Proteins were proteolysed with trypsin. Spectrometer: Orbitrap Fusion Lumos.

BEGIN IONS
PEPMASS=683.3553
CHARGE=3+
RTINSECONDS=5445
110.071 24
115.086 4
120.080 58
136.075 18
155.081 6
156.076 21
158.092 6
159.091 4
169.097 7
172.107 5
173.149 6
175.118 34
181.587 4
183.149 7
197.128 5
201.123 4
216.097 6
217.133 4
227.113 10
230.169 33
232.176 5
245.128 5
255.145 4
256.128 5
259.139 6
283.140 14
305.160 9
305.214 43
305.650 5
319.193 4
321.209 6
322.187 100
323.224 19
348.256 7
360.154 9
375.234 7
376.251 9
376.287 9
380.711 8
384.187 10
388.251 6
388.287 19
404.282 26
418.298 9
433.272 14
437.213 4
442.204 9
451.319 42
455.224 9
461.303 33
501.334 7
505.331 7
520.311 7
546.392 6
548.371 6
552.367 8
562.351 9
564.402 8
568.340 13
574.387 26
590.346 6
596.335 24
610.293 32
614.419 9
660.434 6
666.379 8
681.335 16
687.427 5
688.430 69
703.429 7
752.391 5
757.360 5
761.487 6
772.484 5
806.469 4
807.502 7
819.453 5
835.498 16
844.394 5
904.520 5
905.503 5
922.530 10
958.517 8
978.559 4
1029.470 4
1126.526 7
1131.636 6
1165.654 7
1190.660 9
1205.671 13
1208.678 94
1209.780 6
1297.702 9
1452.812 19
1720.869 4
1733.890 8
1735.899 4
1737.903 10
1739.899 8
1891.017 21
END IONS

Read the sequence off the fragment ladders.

The precursor sits at m/z 683.3553 with charge 3+, so the neutral mass is 2047.044 Da.

The y-ion series, read from the C-terminus, with a start of 19.018 (water plus a proton):
y1 156.076: +137.058 = H
y2 227.113: +71.037 = A
y4 442.204: +215.091 = possibly N + T, or Q + S (order not shown)
y6 610.293: +168.089 = possibly A + P (order not shown)
y7 757.360: +147.067 = F
y8 844.394: +87.034 = S
y10 1029.470: +185.076 = possibly A + N, or G + Q (order not shown)
y11 1126.526: +97.056 = P
Subtract the last y ion from the whole peptide (MH+): 921.53 = unidentified residues

The b ions, taken from the N-terminus, build up from a proton (1.007):
b1 404.282: +403.275 = V with the terminal +304.21
b2 461.303: +57.021 = G
b3 574.387: +113.084 = L/I
b4 688.430: +114.043 = N
b5 835.498: +147.068 = F
b6 922.530: +87.032 = S

Result: (+304.21)-VGLNFSP[gap 185.076]SF[gap 168.089][gap 215.091]AH, incomplete where a mass is shown. L stands for leucine or isoleucine, which have the same mass.

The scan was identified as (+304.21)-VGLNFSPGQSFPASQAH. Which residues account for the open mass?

The gap of 185.076 is GQ, calculated 185.080.
The gap of 168.089 is PA, calculated 168.090.
The gap of 215.091 is SQ, calculated 215.091.
Calculated mass 2047.045 Da; observed 2047.044 Da.

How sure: near certain, 99%
Explained peaks:
688.430: b4
120.080: imm. F
305.214: tag ion
461.303: b2
610.293: y6
404.282: b1
574.387: b3
110.071: imm. H
156.076: y1
835.498: b5
283.140: int. PGQ
384.187: int. PASQ
922.530: b6
227.113: y2
442.204: y4
455.224: int. PASQA
376.287: a1
807.502: a5
1126.526: y11
660.434: a4
546.392: a3
904.520: b6-H2O
757.360: y7
844.394: y8
256.128: int. PAS
905.503: b6-NH3
305.650: y6++
1029.470: y10